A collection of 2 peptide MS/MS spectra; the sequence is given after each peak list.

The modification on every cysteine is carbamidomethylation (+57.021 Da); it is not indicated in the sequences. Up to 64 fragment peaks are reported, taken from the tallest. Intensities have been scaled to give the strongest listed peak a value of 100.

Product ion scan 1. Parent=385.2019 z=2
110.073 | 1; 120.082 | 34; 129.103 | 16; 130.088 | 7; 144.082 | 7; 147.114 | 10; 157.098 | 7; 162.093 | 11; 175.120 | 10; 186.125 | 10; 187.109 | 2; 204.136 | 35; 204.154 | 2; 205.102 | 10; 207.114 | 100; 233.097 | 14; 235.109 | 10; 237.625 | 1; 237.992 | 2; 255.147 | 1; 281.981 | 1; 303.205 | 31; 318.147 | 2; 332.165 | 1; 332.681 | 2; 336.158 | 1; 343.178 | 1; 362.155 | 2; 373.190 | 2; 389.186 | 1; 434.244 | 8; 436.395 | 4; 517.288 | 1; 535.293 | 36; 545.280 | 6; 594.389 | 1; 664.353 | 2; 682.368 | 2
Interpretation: SFTMVGK 99%
Modifications: none; Bond coverage: 6 of 6
Explained peaks:
207.11	a2
535.29	y5
204.14	y2
120.08	immonium F
303.21	y3
129.10	y1-H2O
233.10	internal TM
147.11	y1
205.10	internal TM-CO
186.13	y2-H2O
235.11	b2
434.24	y4
157.10	internal VG
130.09	y1-NH3
318.15	b3-H2O
187.11	y2-NH3
664.35	y6-H2O
682.37	y6
332.68	y6-H2O++
332.17	internal TMV
336.16	b3
517.29	y5-H2O
389.19	internal TMVG

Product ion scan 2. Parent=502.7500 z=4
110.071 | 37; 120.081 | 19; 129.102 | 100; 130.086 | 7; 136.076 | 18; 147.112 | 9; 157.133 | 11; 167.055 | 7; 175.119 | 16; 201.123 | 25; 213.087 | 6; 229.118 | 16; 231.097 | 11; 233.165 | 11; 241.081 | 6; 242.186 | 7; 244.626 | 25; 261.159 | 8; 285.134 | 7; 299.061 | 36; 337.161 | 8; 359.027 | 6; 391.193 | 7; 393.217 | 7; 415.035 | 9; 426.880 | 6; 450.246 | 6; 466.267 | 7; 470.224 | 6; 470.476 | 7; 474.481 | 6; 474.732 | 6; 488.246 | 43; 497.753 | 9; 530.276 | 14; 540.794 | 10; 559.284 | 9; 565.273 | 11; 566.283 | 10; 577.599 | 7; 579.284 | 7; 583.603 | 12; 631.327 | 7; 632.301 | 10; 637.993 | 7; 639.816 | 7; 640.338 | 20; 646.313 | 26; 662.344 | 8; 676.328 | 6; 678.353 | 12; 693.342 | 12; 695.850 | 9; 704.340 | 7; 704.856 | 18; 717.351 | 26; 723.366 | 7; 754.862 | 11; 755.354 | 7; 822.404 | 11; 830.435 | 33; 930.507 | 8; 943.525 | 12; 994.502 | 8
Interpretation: LKEETEFHSTLYHM(+15.99)VK 99%
Modifications: oxidation on M14; Bond coverage: 11 of 15
Explained peaks:
129.10	y1-H2O
110.07	immonium H
120.08	immonium F
136.08	immonium Y
530.28	y4
693.34	y5
754.86	y12++
632.30	y15+++
566.28	y9++
497.75	y8++
147.11	y1
994.50	y8
930.51	y8-CH4SO
130.09	y1-NH3
242.19	b2
393.22	y3
639.82	y10++
704.34	y11++
426.88	y10+++
474.48	y15++++
474.73	y15++++ isotope

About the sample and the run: Organism of origin: Homo sapiens. Precursor fragmentation: HCD.